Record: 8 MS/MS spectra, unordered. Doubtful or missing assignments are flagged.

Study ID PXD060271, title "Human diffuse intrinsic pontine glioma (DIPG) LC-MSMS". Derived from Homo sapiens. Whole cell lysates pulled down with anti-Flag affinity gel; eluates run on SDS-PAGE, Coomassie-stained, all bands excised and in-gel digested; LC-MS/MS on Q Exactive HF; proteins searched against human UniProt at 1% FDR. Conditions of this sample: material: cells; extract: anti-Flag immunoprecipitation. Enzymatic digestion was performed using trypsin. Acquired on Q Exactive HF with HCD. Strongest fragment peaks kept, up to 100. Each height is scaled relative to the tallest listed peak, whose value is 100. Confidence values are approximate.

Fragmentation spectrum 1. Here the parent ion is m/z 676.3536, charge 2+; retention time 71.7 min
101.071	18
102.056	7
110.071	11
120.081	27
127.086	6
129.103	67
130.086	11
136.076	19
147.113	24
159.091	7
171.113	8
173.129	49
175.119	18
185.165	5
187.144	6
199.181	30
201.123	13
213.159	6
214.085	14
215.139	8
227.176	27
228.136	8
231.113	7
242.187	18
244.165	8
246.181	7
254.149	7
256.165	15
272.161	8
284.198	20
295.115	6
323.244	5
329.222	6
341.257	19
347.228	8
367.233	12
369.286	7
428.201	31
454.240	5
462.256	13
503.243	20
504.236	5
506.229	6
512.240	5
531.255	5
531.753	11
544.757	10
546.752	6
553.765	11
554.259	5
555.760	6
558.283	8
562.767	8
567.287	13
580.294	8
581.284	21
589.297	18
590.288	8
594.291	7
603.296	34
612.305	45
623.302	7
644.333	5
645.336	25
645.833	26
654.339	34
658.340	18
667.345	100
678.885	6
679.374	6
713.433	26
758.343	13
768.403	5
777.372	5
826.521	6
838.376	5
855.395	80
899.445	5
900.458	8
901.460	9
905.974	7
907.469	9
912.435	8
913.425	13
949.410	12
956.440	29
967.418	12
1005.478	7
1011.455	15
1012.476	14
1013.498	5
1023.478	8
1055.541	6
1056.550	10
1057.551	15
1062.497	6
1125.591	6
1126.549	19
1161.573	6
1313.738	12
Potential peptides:
* LKVPEWVDTVK plus a calcium ion in place of two protons (+37.947 Da), site not determined: highly likely, 90%
Observed mass: 1350.693 Da
Peak annotations:
m/z 147.113: y1
m/z 246.181: y2
m/z 347.228: y3
m/z 462.256: y4
m/z 1011.455: y8
m/z 506.229: y8²⁺
m/z 555.760: y9²⁺
m/z 242.187: b2
m/z 341.257: b3
m/z 1005.478: b8
m/z 503.243: b8²⁺
m/z 553.765: b9²⁺
m/z 603.296: b10²⁺
m/z 129.103: y1-H2O
m/z 130.086: y1-NH3
m/z 329.222: y3-H2O
m/z 272.161: y5-H2O²⁺
m/z 546.752: y9-H2O²⁺
m/z 323.244: b3-H2O
m/z 544.757: b9-H2O²⁺
m/z 594.291: b10-H2O²⁺
m/z 667.345: precursor-H2O²⁺
m/z 159.091: imm(W)

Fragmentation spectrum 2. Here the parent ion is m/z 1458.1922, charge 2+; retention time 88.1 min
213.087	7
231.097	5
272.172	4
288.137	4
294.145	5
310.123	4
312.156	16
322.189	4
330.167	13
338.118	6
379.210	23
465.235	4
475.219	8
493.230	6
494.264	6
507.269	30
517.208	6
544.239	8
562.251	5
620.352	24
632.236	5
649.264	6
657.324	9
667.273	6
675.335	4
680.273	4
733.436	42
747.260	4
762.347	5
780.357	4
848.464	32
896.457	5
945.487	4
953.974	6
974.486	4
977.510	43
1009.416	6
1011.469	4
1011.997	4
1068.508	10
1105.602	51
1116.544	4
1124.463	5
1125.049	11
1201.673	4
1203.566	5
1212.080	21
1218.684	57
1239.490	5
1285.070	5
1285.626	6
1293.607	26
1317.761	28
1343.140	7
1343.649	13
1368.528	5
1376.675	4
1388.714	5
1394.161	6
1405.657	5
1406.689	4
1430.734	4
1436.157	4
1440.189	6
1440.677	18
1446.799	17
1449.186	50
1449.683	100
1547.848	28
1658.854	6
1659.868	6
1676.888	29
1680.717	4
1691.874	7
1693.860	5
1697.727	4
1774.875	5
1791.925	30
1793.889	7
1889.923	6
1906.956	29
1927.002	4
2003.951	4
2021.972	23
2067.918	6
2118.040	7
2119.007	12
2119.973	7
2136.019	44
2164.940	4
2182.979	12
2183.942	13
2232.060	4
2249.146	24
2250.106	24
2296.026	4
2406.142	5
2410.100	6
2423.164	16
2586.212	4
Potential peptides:
* ETVYC[Propionamide]LNDDDETEVLKEDIIQGFR: highly likely, 90%
Calculated mass: 2914.3542 Da
Bonds covered: 21 of 23
Observed mass: 2914.370 Da
Residues whose order the peaks leave open: E1-T2, F23-R24
Peak annotations:
m/z 322.189: y2
m/z 379.210: y3
m/z 507.269: y4
m/z 620.352: y5
m/z 733.436: y6
m/z 848.464: y7
m/z 977.510: y8
m/z 1105.602: y9
m/z 1218.684: y10
m/z 1317.761: y11
m/z 1446.799: y12
m/z 1547.848: y13
m/z 1676.888: y14
m/z 1791.925: y15
m/z 896.457: y15²⁺
m/z 1906.956: y16
m/z 953.974: y16²⁺
m/z 2021.972: y17
m/z 2136.019: y18
m/z 1068.508: y18²⁺
m/z 1125.049: y19²⁺
m/z 2423.164: y20
m/z 1212.080: y20²⁺
m/z 2586.212: y21
m/z 1293.607: y21²⁺
m/z 1343.140: y22²⁺
m/z 231.097: b2
m/z 330.167: b3
m/z 493.230: b4
m/z 667.273: b5
m/z 780.357: b6
m/z 1124.463: b9
m/z 1239.490: b10
m/z 1368.528: b11
m/z 2067.918: b17
m/z 2296.026: b19
m/z 1201.673: y10-NH3
m/z 1659.868: y14-NH3
m/z 1774.875: y15-NH3
m/z 1889.923: y16-NH3
m/z 2003.951: y17-H2O
m/z 2119.007: y18-NH3
m/z 2232.060: y19-NH3
m/z 1116.544: y19-NH3²⁺
m/z 2406.142: y20-NH3
m/z 1203.566: y20-NH3²⁺
m/z 213.087: b2-H2O
m/z 312.156: b3-H2O
m/z 475.219: b4-H2O
m/z 649.264: b5-H2O
m/z 762.347: b6-H2O
m/z 2164.940: b18-H2O
m/z 465.235: a4
m/z 1449.186: precursor-H2O²⁺
m/z 1449.683: precursor-NH3²⁺
m/z 288.137: int(C[Propionamide]L)
m/z 310.123: int(YC[Propionamide]-CO)
m/z 338.118: int(YC[Propionamide])
m/z 517.208: int(C[Propionamide]LND)
m/z 1343.649: y22²⁺ M+1

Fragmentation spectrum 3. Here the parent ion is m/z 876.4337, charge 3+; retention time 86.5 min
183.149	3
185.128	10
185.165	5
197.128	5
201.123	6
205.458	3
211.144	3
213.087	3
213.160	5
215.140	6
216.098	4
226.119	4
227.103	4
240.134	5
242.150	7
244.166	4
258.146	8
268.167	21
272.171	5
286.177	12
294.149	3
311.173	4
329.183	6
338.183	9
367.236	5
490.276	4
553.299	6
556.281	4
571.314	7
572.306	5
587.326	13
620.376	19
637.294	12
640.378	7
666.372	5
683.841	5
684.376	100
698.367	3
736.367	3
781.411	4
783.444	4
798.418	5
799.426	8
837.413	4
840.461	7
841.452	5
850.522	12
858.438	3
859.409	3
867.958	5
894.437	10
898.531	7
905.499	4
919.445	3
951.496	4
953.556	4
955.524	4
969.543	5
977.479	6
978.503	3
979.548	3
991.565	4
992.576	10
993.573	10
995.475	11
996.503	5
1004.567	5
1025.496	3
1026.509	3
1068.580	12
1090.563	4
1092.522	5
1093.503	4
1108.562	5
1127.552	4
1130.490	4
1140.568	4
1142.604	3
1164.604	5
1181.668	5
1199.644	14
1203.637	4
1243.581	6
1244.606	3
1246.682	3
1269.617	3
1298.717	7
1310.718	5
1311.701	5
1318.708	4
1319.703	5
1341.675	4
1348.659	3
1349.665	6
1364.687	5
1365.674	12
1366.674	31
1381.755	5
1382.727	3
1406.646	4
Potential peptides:
* ALTPQC[Propionamide]GSGEDLYILTGTVPSDYR: more likely than not, 65%
Observed mass: 2626.279 Da
Peak annotations:
m/z 338.183: y2
m/z 637.294: y5
m/z 736.367: y6
m/z 837.413: y7
m/z 894.437: y8
m/z 995.475: y9
m/z 1108.562: y10
m/z 185.128: b2
m/z 286.177: b3
m/z 1130.490: b11
m/z 1243.581: b12
m/z 1406.646: b13
m/z 977.479: y9-H2O
m/z 1090.563: y10-H2O
m/z 1203.637: y11-H2O
m/z 683.841: y12-H2O²⁺
m/z 1269.617: y23-H2O²⁺
m/z 268.167: b3-H2O
m/z 240.134: int(GTV-H2O)
m/z 258.146: int(GTV)

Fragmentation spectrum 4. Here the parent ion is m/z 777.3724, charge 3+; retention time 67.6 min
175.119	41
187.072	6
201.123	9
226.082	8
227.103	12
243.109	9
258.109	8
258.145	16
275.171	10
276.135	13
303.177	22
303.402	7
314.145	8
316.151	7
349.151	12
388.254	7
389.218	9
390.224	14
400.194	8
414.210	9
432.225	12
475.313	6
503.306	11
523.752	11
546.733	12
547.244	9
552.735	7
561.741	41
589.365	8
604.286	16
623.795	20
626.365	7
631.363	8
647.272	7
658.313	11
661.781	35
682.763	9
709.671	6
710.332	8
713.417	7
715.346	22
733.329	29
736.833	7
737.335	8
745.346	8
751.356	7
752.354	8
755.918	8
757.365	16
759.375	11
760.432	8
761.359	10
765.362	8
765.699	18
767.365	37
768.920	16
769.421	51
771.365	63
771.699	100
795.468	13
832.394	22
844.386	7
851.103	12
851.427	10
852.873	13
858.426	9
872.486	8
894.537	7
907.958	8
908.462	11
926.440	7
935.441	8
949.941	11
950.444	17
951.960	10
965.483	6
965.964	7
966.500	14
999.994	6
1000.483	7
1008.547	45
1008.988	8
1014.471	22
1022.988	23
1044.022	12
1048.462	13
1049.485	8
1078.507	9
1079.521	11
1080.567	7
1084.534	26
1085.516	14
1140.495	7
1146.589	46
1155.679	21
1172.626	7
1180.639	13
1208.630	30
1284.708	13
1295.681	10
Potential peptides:
* GEAVLRPGLDAEPELSPEEQR and a calcium ion in place of two protons (+37.947 Da), position not fixed by the fragments: highly likely, 90%
Observed mass: 2329.095 Da
Peak annotations:
m/z 175.119: y1
m/z 303.177: y2
m/z 432.225: y3
m/z 658.313: y5
m/z 745.346: y6
m/z 858.426: y7
m/z 561.741: y9²⁺
m/z 661.781: y11²⁺
m/z 852.873: y15²⁺
m/z 715.346: y19³⁺
m/z 187.072: b2
m/z 258.109: b3
m/z 626.365: b6
m/z 1008.547: b10
m/z 1208.630: b12
m/z 736.833: b14²⁺
m/z 949.941: b18²⁺
m/z 1014.471: b19²⁺
m/z 1078.507: b20²⁺
m/z 414.210: y3-H2O
m/z 552.735: y9-H2O²⁺
m/z 1180.639: a12
m/z 771.365: precursor-H2O³⁺
m/z 771.699: precursor-NH3³⁺
m/z 737.335: b14²⁺ M+1
m/z 950.444: b18²⁺ M+1

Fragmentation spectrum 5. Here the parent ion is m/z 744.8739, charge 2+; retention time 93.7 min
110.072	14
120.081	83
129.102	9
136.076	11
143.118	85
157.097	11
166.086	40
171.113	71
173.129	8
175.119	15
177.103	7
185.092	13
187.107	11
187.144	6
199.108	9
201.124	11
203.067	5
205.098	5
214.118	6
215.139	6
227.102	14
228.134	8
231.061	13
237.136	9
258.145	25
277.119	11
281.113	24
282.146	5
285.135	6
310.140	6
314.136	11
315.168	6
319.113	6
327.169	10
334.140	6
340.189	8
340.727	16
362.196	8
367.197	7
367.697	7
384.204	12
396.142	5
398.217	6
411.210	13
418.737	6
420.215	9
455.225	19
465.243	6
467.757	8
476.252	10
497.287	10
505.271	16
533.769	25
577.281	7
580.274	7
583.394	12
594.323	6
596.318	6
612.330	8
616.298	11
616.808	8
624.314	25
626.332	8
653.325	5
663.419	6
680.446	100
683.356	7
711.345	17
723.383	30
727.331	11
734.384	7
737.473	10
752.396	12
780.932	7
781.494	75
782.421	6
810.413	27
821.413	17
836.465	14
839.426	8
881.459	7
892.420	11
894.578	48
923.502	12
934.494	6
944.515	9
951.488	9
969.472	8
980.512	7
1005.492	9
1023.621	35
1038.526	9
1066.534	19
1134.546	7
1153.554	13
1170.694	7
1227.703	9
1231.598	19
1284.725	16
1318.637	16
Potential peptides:
* AVSPELFHVIDDF: almost certain, 99%
Calculated mass: 1487.7296 Da
Bonds covered: 9 of 12
Observed mass: 1487.733 Da
Specificity: one end was not made by the enzyme
Residues whose order the peaks leave open: A1-V2, E5-L6, F7-H8
Peak annotations:
m/z 166.086: y1
m/z 281.113: y2
m/z 396.142: y3
m/z 892.420: y7
m/z 1134.546: y9
m/z 1231.598: y10
m/z 616.298: y10²⁺
m/z 1318.637: y11
m/z 171.113: b2
m/z 258.145: b3
m/z 881.459: b8
m/z 980.512: b9
m/z 653.325: b12-H2O²⁺
m/z 143.118: a2
m/z 314.136: int(SPE)
m/z 340.189: int(PEL)
m/z 384.204: int(FHV)
m/z 398.217: int(LFH)
m/z 465.243: int(HVID)
m/z 497.287: int(LFHV)
m/z 624.314: int(PELFH)
m/z 723.383: int(PELFHV)
m/z 110.072: imm(H)
m/z 120.081: imm(F)

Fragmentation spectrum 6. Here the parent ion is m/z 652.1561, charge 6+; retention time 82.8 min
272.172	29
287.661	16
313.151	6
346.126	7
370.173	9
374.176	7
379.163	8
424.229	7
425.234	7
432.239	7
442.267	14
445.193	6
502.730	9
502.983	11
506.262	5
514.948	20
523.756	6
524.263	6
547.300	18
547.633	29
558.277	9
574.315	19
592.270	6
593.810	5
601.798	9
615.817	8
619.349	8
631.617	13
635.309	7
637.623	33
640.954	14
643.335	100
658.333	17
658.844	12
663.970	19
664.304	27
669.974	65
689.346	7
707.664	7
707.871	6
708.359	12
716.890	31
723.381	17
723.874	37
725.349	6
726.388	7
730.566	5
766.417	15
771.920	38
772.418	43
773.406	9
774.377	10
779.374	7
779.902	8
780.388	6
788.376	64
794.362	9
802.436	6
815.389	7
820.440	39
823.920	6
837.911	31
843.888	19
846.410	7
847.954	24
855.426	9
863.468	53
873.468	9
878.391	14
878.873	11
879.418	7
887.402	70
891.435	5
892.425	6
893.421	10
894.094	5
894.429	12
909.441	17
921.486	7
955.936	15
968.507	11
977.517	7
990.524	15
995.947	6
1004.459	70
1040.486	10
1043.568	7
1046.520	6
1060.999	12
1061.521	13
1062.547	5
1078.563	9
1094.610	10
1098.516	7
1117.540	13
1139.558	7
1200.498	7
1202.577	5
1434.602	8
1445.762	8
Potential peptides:
* MEIVDHALHALTDEVIIPHSGWEREPNEDC[Carbamidomethyl]K[Methyl]PR: highly likely, 85%
Calculated mass: 3906.8781 Da
Bonds covered: 16 of 32
Observed mass: 3906.893 Da
Residues whose order the peaks leave open: M1-I3, V4-L8, T12-E14, W22-E28, C30-K31, P32-R33
Peak annotations:
m/z 272.172: y2
m/z 574.315: y4
m/z 287.661: y4²⁺
m/z 689.346: y5
m/z 815.389: y12²⁺
m/z 843.888: y13²⁺
m/z 887.402: y14²⁺
m/z 955.936: y15²⁺
m/z 637.623: y15³⁺
m/z 1004.459: y16²⁺
m/z 669.974: y16³⁺
m/z 1060.999: y17²⁺
m/z 707.664: y17³⁺
m/z 893.421: y22³⁺
m/z 374.176: b3
m/z 909.441: b8
m/z 1046.520: b9
m/z 523.756: b9²⁺
m/z 1117.540: b10
m/z 615.817: b11²⁺
m/z 788.376: b14²⁺
m/z 837.911: b15²⁺
m/z 878.391: y14-H2O²⁺
m/z 878.873: y14-NH3²⁺
m/z 995.947: y16-NH3²⁺
m/z 891.435: b8-H2O
m/z 779.374: b14-H2O²⁺
m/z 990.524: b18-H2O²⁺
m/z 346.126: int(TDE)
m/z 445.193: int(TDEV)
m/z 524.263: b9²⁺ M+1

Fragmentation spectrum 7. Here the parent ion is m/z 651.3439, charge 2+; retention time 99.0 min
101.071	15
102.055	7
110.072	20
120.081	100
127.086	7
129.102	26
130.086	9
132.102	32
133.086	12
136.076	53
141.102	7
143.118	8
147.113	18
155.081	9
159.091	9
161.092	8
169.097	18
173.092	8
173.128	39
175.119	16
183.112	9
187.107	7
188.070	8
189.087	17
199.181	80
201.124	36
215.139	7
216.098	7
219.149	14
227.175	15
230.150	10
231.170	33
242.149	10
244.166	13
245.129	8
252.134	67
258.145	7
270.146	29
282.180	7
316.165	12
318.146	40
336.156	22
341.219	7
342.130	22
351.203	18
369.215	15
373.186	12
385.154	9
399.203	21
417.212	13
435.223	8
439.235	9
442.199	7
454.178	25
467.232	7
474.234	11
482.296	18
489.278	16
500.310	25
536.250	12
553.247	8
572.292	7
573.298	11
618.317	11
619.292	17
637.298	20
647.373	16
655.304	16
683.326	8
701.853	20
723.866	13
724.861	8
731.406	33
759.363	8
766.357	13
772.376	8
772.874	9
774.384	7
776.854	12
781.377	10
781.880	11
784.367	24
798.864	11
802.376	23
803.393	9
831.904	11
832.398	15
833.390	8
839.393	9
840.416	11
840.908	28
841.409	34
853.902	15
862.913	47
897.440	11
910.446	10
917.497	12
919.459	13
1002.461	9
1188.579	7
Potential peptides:
* TSFVGYFPATVL: almost certain, 99%
Calculated mass: 1300.6703 Da
Bonds covered: 7 of 11
Observed mass: 1300.673 Da
Specificity: one end was not made by the enzyme
Residues whose order the peaks leave open: T1-S2, G5-Y6, P8-T10
Peak annotations:
m/z 132.102: y1
m/z 231.170: y2
m/z 500.310: y5
m/z 647.373: y6
m/z 189.087: b2
m/z 336.156: b3
m/z 435.223: b4
m/z 655.304: b6
m/z 802.376: b7
m/z 482.296: y5-H2O
m/z 318.146: b3-H2O
m/z 417.212: b4-H2O
m/z 474.234: b5-H2O
m/z 637.298: b6-H2O
m/z 784.367: b7-H2O
m/z 161.092: a2
m/z 774.384: a7
m/z 252.134: int(PAT-H2O)
m/z 270.146: int(PAT)
m/z 316.165: int(FPA)
m/z 369.215: int(PATV)
m/z 467.232: int(FVGY)
m/z 120.081: imm(F)
m/z 136.076: imm(Y)

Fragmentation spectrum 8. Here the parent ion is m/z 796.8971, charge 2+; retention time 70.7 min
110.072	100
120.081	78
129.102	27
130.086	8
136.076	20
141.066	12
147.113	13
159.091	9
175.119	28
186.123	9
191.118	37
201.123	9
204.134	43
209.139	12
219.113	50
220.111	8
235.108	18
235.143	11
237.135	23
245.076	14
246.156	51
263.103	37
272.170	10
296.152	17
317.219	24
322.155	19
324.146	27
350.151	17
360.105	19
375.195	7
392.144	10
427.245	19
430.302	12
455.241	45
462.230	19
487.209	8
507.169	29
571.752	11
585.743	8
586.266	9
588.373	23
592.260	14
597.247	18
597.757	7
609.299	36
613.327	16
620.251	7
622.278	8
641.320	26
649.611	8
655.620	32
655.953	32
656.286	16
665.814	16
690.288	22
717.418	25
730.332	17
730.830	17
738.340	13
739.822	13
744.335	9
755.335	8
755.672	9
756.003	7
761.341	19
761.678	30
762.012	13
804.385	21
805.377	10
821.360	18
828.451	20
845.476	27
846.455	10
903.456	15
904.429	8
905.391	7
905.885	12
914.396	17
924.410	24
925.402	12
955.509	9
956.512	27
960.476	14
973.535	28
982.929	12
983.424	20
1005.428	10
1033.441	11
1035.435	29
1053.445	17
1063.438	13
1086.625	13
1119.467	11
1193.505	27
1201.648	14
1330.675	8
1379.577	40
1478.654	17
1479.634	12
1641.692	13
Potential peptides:
* FDEDLQQEGTLLGK: almost certain, 99%
Calculated mass: 1591.7730 Da
Bonds covered: 11 of 13
Observed mass: 1591.780 Da
Specificity: one end was not made by the enzyme
Residues whose order the peaks leave open: F1-D2, G9-T10
Peak annotations:
m/z 147.113: y1
m/z 204.134: y2
m/z 317.219: y3
m/z 430.302: y4
m/z 588.373: y6
m/z 717.418: y7
m/z 845.476: y8
m/z 973.535: y9
m/z 1086.625: y10
m/z 1201.648: y11
m/z 1330.675: y12
m/z 263.103: b2
m/z 392.144: b3
m/z 507.169: b4
m/z 620.251: b5
m/z 1005.428: b8
m/z 129.102: y1-H2O
m/z 130.086: y1-NH3
m/z 186.123: y2-H2O
m/z 828.451: y8-NH3
m/z 955.509: y9-H2O
m/z 956.512: y9-NH3
m/z 235.108: a2
m/z 592.260: a5
m/z 360.105: int(DED)
m/z 120.081: imm(F)